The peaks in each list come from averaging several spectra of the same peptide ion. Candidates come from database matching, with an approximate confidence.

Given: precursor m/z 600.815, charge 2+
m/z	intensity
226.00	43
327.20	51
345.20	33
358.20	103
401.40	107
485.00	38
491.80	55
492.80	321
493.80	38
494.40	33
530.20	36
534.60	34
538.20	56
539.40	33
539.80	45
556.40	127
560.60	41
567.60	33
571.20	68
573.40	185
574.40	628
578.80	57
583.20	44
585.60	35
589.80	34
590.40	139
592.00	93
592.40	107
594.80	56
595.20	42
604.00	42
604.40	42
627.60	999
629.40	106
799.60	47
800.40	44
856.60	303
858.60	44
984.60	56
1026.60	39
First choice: TDKGGDPEIIR
Confidence: high
Molecular formula: C50H85N15O19 | Calculated mass: 1199.6146 Da | Intensity explained: 63% | Bonds covered: 6 of 10
Labelled peaks: [(327.20, "b3-H2O"), (345.20, "b3"), (401.40, "y3"), (492.80, "y9^2"), (556.40, "b6-H2O"), (574.40, "b6"), (592.00, "p-H2O^2"), (627.60, "y5"), (799.60, "y7"), (856.60, "y8"), (984.60, "y9"), (1026.60, "b10")]

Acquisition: organism=Danio rerio. The fragments were produced by CID. Fragments were measured at unit resolution, so match them within 0.5 m/z.